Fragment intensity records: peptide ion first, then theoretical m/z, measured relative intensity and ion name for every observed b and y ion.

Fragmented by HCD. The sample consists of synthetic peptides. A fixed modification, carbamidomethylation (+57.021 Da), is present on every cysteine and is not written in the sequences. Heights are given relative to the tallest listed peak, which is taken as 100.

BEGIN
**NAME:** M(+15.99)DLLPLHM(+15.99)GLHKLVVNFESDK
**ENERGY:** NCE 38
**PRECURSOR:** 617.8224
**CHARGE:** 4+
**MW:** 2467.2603
Product m/z	relative abundance %	Annotation
147.113	81	y1
262.140	24	y2
263.070	86	b2
349.172	97	y3
376.154	89	b3
478.214	47	y4
489.238	8	b4
589.824	9	y10++
625.283	42	y5
658.354	10	y11++
664.358	6	b17+++
739.326	77	y6
816.924	9	y14++
838.394	100	y7
885.454	8	y15++
922.500	19	b16++
937.463	76	y8
1050.547	68	y9
1178.642	18	y10
END

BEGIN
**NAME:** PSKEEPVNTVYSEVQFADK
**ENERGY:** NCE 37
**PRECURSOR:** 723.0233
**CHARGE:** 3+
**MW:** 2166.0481
Product m/z	relative abundance %	Annotation
147.113	84	y1
157.097	28	b3++
185.092	44	b2
262.140	47	y2
313.187	45	b3
333.177	52	y3
334.666	18	b6++
384.200	19	b7++
441.222	17	b8++
442.230	33	b4
480.245	95	y4
491.746	16	b9++
571.272	70	b5
608.304	60	y5
668.325	18	b6
707.372	59	y6
767.393	27	b7
836.415	37	y7
863.420	12	y15++
881.436	17	b8
923.447	88	y8
982.484	21	b9
1086.510	100	y9
END

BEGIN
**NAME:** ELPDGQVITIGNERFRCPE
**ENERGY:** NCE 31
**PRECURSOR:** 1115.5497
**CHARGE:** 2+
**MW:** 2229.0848
Product m/z	relative abundance %	Annotation
243.134	1	b2
245.113	5	y2
405.144	2	y3
561.245	1	y4
640.294	1	b6
689.830	1	y11++
708.313	2	y5
739.362	2	b7
746.372	2	y12++
795.906	2	y13++
852.446	1	b8
864.414	4	y6
888.446	100	y15++
913.481	4	b16++
945.960	1	y16++
993.497	6	b17++
994.486	13	y17++
1042.023	2	b18++
1051.028	22	y18++
1107.500	8	y8
1164.521	2	y9
1378.653	1	y11
1491.737	1	y12
END

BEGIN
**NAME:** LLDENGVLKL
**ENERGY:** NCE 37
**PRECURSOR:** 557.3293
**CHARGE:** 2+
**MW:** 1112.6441
Product m/z	relative abundance %	Annotation
132.102	10	y1
227.175	42	b2
260.197	100	y2
342.202	16	b3
373.281	59	y3
472.349	9	y4
529.371	18	y5
642.309	5	b6
643.414	23	y6
741.378	5	b7
772.456	24	y7
887.483	100	y8
982.557	3	b9
1000.567	35	y9
END